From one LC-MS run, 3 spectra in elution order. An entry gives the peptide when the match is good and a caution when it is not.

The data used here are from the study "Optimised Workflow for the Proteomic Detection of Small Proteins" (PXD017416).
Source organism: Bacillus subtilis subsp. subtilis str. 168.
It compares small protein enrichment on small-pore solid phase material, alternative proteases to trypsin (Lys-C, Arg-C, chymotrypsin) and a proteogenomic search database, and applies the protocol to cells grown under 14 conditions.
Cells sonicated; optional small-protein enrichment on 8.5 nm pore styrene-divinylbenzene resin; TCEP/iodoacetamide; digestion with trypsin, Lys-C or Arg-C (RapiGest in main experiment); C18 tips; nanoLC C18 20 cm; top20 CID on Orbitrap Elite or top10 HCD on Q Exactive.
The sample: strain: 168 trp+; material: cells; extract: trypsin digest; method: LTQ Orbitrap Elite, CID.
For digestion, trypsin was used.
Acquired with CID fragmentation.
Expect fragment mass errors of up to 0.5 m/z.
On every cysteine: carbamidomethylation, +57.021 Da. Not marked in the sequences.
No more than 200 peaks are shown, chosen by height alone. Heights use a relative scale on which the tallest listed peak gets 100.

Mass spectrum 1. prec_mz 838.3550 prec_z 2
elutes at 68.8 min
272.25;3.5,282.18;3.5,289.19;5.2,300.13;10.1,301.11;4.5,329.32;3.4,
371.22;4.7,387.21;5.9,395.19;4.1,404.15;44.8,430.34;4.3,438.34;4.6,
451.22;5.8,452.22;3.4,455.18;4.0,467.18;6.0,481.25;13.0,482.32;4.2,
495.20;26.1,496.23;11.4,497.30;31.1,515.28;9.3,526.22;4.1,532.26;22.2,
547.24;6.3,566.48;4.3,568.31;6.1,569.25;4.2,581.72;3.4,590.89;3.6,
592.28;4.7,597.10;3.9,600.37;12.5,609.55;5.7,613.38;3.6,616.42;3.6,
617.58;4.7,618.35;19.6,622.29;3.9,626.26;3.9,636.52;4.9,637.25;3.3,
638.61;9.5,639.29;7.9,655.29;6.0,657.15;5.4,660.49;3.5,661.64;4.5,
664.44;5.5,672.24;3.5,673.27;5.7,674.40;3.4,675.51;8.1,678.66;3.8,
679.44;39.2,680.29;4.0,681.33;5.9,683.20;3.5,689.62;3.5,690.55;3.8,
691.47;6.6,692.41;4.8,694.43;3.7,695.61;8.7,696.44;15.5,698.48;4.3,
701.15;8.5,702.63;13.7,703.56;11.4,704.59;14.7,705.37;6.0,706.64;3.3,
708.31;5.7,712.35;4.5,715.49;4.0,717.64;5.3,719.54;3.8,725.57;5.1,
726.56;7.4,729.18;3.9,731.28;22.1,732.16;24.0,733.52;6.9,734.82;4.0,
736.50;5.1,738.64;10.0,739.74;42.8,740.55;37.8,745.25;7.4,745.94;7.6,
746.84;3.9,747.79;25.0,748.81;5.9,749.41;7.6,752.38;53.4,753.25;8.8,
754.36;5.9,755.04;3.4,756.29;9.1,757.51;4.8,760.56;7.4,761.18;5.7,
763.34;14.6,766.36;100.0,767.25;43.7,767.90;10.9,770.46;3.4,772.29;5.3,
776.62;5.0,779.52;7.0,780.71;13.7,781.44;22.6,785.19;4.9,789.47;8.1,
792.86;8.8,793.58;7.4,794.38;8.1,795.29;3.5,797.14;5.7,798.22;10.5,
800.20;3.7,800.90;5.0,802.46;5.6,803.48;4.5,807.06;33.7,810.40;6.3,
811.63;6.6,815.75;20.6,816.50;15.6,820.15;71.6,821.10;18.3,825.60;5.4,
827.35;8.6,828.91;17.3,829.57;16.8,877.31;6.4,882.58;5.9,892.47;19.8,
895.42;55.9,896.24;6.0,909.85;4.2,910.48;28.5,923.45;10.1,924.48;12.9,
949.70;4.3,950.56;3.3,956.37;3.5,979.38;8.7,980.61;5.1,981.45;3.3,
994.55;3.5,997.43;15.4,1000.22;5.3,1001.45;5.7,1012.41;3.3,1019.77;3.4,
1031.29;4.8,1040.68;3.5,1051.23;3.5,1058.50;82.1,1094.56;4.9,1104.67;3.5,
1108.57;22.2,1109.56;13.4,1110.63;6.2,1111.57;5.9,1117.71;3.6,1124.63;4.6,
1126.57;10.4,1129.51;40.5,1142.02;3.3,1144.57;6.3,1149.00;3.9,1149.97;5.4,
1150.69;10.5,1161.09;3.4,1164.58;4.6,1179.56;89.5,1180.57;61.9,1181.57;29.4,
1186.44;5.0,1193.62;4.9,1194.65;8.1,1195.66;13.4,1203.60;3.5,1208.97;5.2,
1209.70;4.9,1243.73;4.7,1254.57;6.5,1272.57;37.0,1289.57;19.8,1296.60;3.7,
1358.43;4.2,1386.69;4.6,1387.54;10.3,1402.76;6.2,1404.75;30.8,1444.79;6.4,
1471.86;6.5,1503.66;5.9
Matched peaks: y(3) at 289.19 | y(4) at 404.15 | y(5) at 532.26 | y(6) at 679.44 | y(7) at 766.36 | y(8) at 895.42 | y(9) at 1058.50 | y(10) at 1129.51 | y(11) at 1289.57 | y(12) at 1404.75 | y(13) at 1503.66 | y(13)++ at 752.38 | b(5) at 547.24 | b(6) at 618.35 | b(7) at 781.44 | b(8) at 910.48 | b(9) at 997.43 | b(10) at 1144.57 | b(11) at 1272.57 | b(12) at 1387.54 | y(5)-NH3 at 515.28 | y(7)-NH3 at 749.41 | b(6)-H2O at 600.37 | b(7)-H2O at 763.34 | b(8)-H2O at 892.47 | b(9)-H2O at 979.38 | b(10)-H2O at 1126.57 | b(11)-H2O at 1254.57 | p-H2O++ at 829.57 | y(6) 13C at 680.29 | y(7) 13C at 767.25 | y(8) 13C at 896.24
Putative peptide: TAVDCAYESFQN(+0.98)GGR
Match probability: 95%
Lower-ranked matches: none
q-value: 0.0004

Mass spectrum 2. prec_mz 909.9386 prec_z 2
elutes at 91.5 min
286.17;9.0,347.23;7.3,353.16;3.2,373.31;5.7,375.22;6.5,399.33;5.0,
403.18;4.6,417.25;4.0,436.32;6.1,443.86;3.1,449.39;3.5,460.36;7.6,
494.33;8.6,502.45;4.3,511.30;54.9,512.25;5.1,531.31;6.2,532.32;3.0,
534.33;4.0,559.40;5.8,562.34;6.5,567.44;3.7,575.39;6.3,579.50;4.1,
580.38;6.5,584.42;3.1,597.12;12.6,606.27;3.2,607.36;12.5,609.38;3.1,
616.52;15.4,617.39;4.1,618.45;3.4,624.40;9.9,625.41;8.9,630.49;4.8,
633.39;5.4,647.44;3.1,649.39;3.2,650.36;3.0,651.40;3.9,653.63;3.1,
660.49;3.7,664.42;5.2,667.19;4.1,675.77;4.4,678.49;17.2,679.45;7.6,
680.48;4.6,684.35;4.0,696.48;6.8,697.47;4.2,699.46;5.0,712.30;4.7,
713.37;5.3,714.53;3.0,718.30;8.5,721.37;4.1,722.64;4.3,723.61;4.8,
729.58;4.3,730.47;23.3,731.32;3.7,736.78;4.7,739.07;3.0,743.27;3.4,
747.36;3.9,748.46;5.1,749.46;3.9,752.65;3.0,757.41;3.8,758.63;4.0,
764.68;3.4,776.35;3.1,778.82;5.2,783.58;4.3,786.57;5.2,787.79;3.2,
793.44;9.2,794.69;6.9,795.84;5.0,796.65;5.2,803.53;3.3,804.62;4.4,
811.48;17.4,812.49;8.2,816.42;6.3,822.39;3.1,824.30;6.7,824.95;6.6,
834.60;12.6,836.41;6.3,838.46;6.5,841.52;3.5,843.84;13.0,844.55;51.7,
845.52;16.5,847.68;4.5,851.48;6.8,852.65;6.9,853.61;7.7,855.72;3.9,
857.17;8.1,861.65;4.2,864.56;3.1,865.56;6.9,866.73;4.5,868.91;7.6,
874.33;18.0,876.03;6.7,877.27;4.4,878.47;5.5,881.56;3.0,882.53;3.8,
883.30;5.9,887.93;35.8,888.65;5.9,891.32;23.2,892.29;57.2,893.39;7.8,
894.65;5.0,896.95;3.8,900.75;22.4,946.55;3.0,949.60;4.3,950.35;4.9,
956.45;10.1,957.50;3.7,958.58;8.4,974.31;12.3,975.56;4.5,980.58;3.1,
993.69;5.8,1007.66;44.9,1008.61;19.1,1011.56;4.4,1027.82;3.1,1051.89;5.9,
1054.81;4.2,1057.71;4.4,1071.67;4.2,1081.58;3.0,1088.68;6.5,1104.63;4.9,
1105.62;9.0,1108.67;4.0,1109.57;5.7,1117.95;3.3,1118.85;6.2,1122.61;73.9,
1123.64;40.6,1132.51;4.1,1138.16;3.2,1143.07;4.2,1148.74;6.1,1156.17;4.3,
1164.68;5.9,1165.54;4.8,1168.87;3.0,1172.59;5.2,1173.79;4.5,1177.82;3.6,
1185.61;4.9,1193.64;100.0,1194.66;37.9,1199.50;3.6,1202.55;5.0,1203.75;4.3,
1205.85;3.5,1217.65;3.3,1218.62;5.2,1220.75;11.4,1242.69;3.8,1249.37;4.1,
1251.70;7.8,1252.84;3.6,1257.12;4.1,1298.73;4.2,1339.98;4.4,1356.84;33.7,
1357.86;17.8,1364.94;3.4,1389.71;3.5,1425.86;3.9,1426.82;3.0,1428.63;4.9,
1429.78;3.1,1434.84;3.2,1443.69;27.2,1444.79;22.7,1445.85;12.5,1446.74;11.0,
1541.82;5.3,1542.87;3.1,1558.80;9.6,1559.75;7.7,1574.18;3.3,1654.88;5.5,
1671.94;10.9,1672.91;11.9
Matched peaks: y(3) at 373.31 | y(4) at 502.45 | y(5) at 559.40 | y(6) at 616.52 | y(7) at 730.47 | y(8) at 844.55 | y(9) at 1007.66 | y(10) at 1122.61 | y(11) at 1193.64 | y(12) at 1356.84 | y(13) at 1443.69 | b(4) at 375.22 | b(6) at 625.41 | b(7) at 696.48 | b(8) at 811.48 | b(11) at 1202.55 | b(15) at 1558.80 | b(16) at 1671.94 | y(10)-H2O at 1104.63 | y(10)-NH3 at 1105.62 | b(6)-H2O at 607.36 | b(7)-H2O at 678.49 | b(8)-H2O at 793.44 | b(9)-H2O at 956.45 | b(11)-NH3 at 1185.61 | b(14)-NH3 at 1428.63 | p-H2O++ at 900.75 | y(6) 13C at 617.39 | b(7)-H2O 13C at 679.45 | y(7) 13C at 731.32 | b(8) 13C at 812.49 | y(8) 13C at 845.52 | b(9)-H2O 13C at 957.50 | y(9) 13C at 1008.61 | y(10) 13C at 1123.64 | y(11) 13C at 1194.66 | y(12) 13C at 1357.86 | b(14)-NH3 13C at 1429.78 | y(13) 13C at 1444.79 | b(15) 13C at 1559.75 | b(16) 13C at 1672.91
Putative peptide: IGGFSYADYNNGGEIIK at M+1
Match probability: 99%
Lower-ranked matches: none
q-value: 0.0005

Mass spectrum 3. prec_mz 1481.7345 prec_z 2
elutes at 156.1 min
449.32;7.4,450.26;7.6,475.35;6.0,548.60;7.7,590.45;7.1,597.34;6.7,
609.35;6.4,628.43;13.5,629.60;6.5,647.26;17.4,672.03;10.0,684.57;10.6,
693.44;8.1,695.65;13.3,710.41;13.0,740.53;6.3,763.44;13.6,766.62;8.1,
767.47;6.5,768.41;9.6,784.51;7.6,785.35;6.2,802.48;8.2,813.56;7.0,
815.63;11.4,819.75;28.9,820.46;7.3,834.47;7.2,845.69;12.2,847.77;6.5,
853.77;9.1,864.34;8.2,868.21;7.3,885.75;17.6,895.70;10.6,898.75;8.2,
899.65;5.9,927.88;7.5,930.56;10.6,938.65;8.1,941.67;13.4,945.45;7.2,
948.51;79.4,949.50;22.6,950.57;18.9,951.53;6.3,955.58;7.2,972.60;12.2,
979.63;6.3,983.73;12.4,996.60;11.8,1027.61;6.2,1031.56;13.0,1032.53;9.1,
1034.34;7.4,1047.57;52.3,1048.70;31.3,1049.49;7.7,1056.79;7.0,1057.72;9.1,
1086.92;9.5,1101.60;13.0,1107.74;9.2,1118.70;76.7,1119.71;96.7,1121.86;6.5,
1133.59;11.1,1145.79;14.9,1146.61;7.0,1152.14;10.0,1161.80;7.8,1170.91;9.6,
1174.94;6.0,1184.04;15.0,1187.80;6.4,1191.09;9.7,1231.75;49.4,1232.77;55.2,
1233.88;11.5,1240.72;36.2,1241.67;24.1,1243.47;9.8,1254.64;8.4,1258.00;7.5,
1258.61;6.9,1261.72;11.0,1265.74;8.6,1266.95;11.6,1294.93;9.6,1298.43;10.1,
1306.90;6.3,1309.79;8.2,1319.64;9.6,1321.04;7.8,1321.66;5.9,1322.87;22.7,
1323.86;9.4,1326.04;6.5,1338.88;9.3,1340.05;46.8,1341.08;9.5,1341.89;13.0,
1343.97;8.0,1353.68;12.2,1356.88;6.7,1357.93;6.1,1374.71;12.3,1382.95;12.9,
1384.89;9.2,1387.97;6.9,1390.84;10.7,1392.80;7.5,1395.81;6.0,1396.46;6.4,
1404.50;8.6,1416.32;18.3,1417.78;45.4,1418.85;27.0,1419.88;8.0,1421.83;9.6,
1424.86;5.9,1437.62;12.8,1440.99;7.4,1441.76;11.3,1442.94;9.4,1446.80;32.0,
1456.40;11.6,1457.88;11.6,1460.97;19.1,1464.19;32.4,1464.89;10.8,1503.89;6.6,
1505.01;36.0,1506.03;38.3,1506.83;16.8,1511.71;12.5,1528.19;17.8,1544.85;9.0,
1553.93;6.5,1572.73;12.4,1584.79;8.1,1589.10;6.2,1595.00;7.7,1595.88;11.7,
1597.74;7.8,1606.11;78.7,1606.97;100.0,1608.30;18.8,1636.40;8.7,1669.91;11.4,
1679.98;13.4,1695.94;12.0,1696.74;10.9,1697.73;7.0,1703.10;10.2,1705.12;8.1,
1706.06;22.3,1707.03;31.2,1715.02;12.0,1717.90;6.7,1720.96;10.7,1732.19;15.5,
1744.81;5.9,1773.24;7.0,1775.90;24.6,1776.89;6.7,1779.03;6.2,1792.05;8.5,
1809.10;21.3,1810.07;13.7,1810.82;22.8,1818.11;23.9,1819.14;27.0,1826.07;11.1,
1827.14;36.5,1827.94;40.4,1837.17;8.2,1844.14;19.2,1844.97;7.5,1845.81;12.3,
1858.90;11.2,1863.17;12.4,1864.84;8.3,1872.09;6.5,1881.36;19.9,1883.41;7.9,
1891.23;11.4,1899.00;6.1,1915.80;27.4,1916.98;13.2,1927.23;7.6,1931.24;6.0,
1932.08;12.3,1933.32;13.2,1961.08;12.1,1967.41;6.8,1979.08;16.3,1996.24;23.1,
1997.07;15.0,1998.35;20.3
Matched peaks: y(4) at 449.32 | y(9) at 948.51 | y(10) at 1047.57 | y(11) at 1118.70 | y(12) at 1231.75 | y(13) at 1417.78 | y(14) at 1505.01 | y(15) at 1606.11 | y(17) at 1818.11 | b(8) at 802.48 | b(12) at 1258.61 | b(17) at 1844.97 | y(9)-H2O at 930.56 | y(11)-NH3 at 1101.60 | b(8)-H2O at 784.51 | b(12)-H2O at 1240.72 | b(14)-NH3 at 1441.76 | b(18)-NH3 at 1899.00 | y(9) 13C at 949.50 | y(10) 13C at 1048.70 | y(13) 13C at 1418.85 | b(14)-NH3 13C at 1442.94 | y(14) 13C at 1506.03 | y(17) 13C at 1819.14
Putative peptide: QLDEASSAIDN(+0.98)LVTSWLAVEGDVVSQSK
Match probability: 45%
Lower-ranked matches: Q(+0.98)LDEASSAIDNLVTSWLAVEGDVVSQSK (40%)